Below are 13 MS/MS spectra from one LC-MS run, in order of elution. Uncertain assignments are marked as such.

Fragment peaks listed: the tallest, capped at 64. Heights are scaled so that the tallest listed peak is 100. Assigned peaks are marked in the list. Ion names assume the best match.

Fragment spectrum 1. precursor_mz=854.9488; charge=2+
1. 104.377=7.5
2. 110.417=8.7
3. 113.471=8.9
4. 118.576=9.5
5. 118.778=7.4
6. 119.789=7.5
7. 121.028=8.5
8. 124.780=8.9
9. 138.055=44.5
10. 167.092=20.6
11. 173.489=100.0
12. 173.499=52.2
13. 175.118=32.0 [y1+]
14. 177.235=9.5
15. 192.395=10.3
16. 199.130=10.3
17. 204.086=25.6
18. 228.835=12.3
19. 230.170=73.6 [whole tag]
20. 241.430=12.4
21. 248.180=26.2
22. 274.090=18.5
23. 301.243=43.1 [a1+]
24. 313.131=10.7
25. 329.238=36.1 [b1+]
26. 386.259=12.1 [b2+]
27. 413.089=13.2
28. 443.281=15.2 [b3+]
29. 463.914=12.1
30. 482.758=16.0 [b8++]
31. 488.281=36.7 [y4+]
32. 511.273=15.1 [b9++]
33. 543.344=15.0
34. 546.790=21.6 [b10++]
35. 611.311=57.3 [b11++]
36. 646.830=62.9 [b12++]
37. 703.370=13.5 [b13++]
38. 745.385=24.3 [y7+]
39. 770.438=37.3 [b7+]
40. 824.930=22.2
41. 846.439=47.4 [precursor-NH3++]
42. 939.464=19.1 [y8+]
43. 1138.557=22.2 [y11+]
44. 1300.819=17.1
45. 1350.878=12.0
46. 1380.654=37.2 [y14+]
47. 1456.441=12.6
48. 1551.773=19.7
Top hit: (+229.16)-VGGQAGAH(+57.02)GAEALER
Conf.: 0.75
Also possible: none

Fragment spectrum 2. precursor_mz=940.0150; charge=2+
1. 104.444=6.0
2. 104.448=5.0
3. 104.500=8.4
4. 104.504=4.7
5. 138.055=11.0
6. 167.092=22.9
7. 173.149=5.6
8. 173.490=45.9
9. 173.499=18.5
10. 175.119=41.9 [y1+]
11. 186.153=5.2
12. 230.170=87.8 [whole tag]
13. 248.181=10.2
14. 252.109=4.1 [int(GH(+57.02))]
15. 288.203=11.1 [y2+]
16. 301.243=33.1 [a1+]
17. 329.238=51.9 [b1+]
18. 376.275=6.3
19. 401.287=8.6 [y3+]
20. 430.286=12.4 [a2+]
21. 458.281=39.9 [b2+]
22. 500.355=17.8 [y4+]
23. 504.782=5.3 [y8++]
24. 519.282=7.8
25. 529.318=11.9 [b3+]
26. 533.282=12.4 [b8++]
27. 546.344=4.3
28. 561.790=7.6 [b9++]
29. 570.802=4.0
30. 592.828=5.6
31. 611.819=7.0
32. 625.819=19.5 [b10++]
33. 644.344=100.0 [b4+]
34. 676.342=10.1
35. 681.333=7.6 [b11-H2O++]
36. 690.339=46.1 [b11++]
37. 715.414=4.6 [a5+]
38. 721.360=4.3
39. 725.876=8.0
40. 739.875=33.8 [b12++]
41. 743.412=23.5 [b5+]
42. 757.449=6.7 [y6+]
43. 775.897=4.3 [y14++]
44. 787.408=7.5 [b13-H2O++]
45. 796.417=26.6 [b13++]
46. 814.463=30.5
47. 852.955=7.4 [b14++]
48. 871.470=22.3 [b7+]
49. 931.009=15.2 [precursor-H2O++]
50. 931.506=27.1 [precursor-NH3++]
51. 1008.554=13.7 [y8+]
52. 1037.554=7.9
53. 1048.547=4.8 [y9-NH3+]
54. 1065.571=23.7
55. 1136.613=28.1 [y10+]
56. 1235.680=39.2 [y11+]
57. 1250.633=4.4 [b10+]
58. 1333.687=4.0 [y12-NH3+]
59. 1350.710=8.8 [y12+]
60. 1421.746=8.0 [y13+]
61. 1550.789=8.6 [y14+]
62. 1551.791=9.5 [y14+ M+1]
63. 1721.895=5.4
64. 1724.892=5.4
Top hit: (+229.16)-VEADVAGH(+57.02)GQEVLIR
Conf.: 0.75
Also possible: none

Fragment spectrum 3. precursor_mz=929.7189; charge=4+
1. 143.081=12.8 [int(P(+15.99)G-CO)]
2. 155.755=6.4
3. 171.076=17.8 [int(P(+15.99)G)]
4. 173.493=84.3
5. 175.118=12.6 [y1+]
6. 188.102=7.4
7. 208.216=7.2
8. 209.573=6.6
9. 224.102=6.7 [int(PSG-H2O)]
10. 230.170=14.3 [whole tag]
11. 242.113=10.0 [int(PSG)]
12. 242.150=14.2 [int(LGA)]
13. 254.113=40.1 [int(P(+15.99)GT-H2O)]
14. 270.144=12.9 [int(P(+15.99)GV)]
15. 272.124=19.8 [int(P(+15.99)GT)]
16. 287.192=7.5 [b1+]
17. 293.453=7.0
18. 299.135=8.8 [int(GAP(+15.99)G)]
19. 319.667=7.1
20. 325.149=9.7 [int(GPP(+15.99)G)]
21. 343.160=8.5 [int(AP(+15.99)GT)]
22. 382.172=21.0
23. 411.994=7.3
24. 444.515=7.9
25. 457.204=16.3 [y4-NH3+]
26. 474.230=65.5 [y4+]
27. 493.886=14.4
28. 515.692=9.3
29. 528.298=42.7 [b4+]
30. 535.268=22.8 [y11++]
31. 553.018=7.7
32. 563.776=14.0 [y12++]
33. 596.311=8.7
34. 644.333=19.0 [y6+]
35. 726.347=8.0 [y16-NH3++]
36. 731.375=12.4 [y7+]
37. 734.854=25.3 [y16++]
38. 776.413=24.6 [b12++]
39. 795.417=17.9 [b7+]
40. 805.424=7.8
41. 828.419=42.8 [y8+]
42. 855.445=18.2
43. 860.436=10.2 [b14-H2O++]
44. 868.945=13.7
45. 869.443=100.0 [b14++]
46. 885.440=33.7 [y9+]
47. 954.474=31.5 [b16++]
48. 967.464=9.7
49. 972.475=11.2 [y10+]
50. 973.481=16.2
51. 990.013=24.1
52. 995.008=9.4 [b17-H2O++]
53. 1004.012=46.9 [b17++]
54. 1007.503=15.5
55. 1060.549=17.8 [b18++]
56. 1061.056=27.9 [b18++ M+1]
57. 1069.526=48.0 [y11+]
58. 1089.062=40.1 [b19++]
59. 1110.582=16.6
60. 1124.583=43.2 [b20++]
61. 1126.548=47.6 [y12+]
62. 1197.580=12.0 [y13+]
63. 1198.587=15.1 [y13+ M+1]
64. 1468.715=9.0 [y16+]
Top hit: (+229.16)-GPSGPP(+15.99)GP(+15.99)DGNK(+229.16)GEP(+15.99)GVLGAP(+15.99)GTAGPSGPSGLP(+15.99)GER
Conf.: 0.70
Also possible: none

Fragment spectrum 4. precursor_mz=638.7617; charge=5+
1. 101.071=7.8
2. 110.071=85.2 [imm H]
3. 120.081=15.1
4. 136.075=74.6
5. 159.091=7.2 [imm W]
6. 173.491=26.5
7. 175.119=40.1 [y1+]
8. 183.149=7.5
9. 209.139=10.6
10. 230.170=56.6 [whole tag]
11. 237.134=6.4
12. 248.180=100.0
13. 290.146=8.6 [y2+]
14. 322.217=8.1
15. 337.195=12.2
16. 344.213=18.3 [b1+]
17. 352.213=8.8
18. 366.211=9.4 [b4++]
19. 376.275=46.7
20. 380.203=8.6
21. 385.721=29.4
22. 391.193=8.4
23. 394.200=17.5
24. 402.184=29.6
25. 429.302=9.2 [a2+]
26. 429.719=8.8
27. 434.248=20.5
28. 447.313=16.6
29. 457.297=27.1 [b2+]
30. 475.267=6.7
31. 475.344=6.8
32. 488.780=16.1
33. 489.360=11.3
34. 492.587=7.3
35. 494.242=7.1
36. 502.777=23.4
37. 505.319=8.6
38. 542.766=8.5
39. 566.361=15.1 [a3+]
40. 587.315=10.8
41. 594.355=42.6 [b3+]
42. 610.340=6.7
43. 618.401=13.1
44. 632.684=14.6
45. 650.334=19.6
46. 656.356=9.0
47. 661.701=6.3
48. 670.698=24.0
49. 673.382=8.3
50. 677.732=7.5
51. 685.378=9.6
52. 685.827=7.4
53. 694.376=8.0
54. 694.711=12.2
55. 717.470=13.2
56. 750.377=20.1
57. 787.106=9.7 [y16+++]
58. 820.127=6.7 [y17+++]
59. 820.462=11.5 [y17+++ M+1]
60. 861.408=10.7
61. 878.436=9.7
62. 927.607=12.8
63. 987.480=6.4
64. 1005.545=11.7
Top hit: (+229.16)-NLHHVDVDK(+229.16)TEVSLVWNK(+229.16)PDR picked at isotope +1
Conf.: 0.60
Also possible: none

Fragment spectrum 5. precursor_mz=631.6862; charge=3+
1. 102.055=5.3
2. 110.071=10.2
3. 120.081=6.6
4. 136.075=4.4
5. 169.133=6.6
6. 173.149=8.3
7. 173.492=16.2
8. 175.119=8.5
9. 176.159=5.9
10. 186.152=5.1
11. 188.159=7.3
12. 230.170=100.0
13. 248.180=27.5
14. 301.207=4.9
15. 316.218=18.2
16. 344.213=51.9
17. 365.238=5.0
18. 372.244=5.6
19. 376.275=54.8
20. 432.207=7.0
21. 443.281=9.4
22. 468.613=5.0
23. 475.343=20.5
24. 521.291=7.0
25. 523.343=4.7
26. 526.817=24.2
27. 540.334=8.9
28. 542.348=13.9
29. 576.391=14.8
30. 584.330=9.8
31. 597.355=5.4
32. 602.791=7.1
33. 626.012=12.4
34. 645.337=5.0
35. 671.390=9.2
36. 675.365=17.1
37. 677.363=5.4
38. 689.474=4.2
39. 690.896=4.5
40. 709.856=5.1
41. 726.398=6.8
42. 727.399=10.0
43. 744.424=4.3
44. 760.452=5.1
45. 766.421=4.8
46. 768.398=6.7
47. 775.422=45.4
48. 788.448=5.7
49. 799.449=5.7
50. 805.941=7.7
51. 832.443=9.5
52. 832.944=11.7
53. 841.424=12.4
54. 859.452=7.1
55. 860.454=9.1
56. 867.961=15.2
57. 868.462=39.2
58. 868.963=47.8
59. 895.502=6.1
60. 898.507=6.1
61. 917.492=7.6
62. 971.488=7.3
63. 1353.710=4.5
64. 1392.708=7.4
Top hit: none found

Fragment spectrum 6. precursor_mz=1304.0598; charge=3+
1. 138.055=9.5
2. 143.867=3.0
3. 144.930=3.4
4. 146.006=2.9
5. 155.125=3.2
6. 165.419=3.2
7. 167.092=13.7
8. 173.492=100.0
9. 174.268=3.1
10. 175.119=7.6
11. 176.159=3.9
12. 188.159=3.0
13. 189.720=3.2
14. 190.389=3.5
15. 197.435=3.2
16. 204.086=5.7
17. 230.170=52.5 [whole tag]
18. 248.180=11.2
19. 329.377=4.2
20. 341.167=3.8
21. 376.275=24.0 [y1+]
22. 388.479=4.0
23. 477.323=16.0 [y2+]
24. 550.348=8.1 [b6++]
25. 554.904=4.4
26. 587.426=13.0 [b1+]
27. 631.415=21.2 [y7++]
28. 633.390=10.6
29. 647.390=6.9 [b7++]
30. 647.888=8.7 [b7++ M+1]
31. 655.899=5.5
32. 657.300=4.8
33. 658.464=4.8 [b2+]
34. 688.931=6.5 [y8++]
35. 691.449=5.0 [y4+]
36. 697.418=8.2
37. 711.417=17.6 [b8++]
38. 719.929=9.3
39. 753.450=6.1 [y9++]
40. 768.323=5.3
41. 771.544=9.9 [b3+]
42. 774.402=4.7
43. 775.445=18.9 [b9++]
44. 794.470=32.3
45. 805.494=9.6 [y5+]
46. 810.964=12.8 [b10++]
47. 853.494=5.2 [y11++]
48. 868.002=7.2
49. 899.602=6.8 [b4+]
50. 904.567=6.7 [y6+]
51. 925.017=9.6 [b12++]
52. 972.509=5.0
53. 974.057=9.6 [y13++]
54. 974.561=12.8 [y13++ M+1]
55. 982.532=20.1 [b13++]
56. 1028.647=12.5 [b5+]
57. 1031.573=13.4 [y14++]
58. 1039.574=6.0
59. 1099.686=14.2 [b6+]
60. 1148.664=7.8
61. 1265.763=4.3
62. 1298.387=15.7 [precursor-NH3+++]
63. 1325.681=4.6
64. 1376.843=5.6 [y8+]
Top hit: (+229.16)-K(+229.16)ALQEAH(+57.02)QQALDDLQAEEDK(+229.16)VNTLTK(+229.16)
Conf.: 0.90
Also possible: none
Calculated monoisotopic mass: 3909.1619 Da
Precursor error: -1.1 ppm
Intensity explained: 54%
Order not shown by the fragments: L11-D12, L14-Q15, A16-E17, T23-L24

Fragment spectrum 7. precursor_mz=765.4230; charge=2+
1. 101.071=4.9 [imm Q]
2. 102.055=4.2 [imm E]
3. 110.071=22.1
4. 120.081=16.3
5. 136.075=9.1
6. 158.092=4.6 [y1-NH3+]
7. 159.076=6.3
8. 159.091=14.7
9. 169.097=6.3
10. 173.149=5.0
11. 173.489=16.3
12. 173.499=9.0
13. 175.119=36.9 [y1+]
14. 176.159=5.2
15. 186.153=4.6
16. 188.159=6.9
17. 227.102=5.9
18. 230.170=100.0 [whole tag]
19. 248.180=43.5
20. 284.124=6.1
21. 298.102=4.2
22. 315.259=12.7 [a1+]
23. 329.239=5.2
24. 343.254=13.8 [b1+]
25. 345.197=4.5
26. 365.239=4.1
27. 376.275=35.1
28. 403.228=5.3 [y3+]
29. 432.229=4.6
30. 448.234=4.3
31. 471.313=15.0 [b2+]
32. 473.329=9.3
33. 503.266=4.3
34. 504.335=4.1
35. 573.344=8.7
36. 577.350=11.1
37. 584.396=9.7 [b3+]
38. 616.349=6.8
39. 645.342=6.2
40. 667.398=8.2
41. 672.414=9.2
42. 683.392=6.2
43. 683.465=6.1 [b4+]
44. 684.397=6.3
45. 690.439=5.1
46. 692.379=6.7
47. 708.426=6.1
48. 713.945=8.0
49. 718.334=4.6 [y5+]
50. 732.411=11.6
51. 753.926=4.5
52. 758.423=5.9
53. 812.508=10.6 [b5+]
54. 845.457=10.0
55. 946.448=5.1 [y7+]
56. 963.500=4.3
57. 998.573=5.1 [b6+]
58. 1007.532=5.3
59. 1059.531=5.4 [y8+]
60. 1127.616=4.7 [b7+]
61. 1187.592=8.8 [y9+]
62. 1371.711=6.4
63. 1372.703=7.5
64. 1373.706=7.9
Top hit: (+229.16)-IQLVEE(+57.02)ELDR
Conf.: 0.70
Also possible: none

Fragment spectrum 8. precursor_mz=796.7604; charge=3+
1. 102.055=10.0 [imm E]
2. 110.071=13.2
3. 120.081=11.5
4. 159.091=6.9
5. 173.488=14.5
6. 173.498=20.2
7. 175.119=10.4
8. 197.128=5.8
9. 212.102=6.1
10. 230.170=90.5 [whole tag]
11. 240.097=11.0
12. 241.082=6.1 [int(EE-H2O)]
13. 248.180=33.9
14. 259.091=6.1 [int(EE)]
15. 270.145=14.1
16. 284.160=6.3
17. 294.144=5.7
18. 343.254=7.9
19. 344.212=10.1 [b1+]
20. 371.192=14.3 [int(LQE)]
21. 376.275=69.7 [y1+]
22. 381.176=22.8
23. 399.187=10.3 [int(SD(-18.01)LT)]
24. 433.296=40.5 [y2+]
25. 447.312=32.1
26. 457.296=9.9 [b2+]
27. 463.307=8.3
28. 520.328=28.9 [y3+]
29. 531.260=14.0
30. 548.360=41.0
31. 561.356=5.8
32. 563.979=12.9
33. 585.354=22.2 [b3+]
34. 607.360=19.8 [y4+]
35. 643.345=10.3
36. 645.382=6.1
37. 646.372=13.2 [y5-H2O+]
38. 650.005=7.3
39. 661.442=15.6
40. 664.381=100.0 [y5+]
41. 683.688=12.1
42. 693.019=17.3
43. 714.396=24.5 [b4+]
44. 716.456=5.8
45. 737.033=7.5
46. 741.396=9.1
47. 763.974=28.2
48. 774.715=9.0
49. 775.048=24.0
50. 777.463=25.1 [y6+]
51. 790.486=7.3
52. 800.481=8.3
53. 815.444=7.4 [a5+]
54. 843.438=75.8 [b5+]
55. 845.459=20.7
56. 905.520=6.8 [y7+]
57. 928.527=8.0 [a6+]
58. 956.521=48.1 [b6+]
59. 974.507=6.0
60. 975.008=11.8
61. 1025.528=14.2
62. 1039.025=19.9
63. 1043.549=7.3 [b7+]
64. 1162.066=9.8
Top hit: (+229.16)-NLQEEISD(-18.01)LTEQLGSSGK(+229.16)
Conf.: 0.40
Also possible: (+229.16)-NLQEEISDLTE(-18.01)QLGSSGK(+229.16) (0.35); (+229.16)-NLQEEISDLT(-18.01)EQLGSSGK(+229.16) (0.10)

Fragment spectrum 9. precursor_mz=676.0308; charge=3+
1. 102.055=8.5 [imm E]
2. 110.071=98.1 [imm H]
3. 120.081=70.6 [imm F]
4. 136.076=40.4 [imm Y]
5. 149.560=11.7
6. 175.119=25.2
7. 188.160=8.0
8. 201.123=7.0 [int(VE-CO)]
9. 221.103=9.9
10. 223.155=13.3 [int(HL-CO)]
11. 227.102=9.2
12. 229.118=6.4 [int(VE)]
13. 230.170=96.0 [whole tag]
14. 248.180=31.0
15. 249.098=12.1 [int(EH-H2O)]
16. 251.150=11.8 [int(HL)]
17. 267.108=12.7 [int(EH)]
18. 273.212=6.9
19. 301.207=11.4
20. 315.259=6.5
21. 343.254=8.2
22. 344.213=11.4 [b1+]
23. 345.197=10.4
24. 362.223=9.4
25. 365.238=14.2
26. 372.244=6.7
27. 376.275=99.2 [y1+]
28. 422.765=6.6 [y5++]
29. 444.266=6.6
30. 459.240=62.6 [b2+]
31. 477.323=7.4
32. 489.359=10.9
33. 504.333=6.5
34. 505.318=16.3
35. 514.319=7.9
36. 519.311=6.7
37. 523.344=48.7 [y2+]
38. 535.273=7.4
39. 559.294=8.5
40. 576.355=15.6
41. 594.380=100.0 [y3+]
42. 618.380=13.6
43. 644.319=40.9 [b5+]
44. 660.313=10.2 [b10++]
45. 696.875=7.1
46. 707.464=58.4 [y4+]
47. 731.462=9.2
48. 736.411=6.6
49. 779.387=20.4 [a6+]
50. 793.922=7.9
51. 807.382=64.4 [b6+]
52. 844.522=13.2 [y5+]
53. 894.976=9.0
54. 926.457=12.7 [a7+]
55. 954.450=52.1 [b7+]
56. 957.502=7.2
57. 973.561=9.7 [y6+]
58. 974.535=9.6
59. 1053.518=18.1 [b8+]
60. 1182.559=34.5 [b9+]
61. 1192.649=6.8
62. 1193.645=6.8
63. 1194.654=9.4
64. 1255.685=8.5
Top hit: (+229.16)-NN(+0.98)GAGYFVEHLAFK(+229.16)
Conf.: 0.85
Also possible: (+229.16)-N(+0.98)NGAGYFVEHLAFK(+229.16) (0.15)
Calculated monoisotopic mass: 2025.0726 Da
Precursor error: -1.0 ppm
Intensity explained: 74%
Order not shown by the fragments: G3-G5

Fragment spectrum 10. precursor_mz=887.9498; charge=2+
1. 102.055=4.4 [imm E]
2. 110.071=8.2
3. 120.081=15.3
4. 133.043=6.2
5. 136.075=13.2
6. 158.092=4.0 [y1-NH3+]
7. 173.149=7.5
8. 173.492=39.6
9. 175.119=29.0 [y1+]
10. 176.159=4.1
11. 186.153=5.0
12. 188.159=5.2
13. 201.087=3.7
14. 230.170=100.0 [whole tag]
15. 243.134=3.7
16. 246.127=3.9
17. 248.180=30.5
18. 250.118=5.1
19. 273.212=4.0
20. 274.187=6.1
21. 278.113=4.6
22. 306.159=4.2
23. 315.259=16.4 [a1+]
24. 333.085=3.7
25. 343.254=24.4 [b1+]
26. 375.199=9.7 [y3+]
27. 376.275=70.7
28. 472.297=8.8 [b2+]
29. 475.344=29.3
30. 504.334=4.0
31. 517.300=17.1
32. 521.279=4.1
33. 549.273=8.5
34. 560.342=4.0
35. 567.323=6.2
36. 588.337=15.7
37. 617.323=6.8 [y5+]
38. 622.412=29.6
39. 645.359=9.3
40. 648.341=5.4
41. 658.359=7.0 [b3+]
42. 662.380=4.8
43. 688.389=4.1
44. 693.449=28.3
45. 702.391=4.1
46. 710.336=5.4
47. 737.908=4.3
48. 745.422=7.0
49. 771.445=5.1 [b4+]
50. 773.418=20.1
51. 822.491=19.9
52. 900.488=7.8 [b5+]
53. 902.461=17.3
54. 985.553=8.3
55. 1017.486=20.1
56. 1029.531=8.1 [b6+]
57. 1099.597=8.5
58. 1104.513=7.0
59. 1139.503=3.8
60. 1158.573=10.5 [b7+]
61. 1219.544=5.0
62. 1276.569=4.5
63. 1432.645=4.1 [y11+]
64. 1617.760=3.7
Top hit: (+229.16)-IEE(+57.02)LEEEIEAER
Conf.: 0.45
Also possible: (+229.16)-IEE(+57.02)LEEELEAER (0.45)

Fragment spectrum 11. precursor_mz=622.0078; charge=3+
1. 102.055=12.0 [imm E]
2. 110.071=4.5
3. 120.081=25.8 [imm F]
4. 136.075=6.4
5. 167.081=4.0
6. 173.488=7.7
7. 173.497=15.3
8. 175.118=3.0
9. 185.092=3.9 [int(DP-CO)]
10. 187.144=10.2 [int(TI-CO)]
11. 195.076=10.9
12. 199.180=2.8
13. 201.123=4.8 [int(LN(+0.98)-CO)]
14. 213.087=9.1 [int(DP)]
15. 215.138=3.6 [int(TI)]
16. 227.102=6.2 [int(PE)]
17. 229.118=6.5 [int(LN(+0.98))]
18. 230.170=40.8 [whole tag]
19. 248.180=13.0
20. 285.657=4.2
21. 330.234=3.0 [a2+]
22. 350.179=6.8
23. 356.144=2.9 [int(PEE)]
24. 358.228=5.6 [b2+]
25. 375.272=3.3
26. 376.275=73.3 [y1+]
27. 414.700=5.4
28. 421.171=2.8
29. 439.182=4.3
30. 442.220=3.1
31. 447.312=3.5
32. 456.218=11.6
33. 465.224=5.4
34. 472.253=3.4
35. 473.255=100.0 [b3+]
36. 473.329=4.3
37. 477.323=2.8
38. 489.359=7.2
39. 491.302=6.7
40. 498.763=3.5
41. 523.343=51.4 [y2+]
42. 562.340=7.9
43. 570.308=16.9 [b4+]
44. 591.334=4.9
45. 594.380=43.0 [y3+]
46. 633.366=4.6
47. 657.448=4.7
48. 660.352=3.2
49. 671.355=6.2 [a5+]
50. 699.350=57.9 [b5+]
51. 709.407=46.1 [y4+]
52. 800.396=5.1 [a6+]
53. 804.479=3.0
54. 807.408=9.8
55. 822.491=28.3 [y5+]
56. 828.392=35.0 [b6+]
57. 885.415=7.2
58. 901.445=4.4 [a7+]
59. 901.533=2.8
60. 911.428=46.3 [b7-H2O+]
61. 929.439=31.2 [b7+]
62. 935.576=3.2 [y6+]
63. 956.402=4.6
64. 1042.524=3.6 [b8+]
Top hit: (+229.16)-GADPEETILN(+0.98)AFK(+229.16)
Conf.: 0.99
Also possible: none
Calculated monoisotopic mass: 1863.0031 Da
Precursor error: -0.8 ppm
Intensity explained: 78%
Order not shown by the fragments: G1-A2

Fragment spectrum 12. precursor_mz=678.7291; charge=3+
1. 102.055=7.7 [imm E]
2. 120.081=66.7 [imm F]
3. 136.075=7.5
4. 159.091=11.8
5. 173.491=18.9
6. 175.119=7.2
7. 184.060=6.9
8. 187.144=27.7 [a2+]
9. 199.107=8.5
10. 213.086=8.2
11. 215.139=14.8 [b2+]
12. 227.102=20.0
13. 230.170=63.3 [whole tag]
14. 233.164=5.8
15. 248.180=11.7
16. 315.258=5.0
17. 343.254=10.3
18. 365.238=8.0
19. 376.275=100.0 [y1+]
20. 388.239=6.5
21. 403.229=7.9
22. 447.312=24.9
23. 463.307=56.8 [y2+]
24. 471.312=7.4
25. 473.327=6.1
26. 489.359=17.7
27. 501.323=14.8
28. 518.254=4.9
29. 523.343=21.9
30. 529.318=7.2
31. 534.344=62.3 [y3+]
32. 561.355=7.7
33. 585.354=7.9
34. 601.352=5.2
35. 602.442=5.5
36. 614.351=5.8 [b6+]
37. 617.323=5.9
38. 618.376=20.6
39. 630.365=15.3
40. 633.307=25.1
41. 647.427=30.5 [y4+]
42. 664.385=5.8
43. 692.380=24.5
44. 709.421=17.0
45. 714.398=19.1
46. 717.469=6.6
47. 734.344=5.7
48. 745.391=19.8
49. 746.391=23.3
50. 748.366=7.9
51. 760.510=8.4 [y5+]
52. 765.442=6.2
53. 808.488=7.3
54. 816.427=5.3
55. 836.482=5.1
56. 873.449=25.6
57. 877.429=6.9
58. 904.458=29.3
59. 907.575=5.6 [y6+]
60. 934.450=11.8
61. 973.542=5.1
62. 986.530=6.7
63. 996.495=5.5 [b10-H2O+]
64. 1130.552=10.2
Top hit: TLATLNPESSLFIIASK(+229.16)
Conf.: 0.99
Also possible: none
Calculated monoisotopic mass: 2033.1611 Da
Precursor error: +2.1 ppm
Intensity explained: 43%
Order not shown by the fragments: T1-L2, A3-N6, P7-L11

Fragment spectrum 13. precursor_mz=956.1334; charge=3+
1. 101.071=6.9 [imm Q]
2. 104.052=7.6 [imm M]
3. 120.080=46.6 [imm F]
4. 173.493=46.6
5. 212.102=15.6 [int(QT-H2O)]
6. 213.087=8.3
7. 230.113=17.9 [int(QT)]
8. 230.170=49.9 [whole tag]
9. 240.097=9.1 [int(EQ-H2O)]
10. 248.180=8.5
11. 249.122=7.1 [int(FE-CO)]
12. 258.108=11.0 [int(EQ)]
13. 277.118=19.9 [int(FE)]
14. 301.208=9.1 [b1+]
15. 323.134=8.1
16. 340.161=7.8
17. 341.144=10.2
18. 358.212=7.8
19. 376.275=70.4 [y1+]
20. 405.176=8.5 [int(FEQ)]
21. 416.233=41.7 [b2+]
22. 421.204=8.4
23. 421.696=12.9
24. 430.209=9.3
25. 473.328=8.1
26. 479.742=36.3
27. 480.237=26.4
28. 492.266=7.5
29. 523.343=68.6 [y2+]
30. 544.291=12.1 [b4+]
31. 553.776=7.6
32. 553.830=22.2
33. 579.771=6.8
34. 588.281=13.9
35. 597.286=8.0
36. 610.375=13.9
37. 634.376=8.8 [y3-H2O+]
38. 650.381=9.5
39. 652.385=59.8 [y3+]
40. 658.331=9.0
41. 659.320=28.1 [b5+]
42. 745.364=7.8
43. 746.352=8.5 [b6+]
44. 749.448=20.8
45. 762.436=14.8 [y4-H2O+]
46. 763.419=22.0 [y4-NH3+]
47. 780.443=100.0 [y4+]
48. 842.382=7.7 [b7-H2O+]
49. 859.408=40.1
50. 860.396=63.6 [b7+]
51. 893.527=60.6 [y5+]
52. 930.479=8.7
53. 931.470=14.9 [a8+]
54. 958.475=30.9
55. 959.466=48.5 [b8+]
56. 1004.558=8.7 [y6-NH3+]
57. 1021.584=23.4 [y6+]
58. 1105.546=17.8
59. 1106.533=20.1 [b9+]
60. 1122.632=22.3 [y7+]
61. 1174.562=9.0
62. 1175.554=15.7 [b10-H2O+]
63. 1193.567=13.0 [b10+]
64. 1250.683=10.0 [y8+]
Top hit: (+229.16)-ADGAN(+0.98)SNVFSM(+15.99)FEQTQIQEFK(+229.16)
Conf.: 0.75
Also possible: (+229.16)-ADGANSN(+0.98)VFSM(+15.99)FEQTQIQEFK(+229.16) (0.20)

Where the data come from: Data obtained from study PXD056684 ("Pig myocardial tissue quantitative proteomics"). Origin (species): Sus scrofa domesticus. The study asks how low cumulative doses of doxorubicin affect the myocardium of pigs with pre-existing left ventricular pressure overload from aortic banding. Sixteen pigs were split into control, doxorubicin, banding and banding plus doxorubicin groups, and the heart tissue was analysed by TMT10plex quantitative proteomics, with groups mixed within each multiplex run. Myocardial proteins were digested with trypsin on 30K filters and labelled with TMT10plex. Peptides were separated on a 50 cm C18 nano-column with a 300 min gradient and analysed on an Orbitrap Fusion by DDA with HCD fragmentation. Sample conditions: strain: Large White; material: myocardial tissue. Digested with trypsin. Spectra were recorded on Orbitrap Fusion using HCD fragmentation.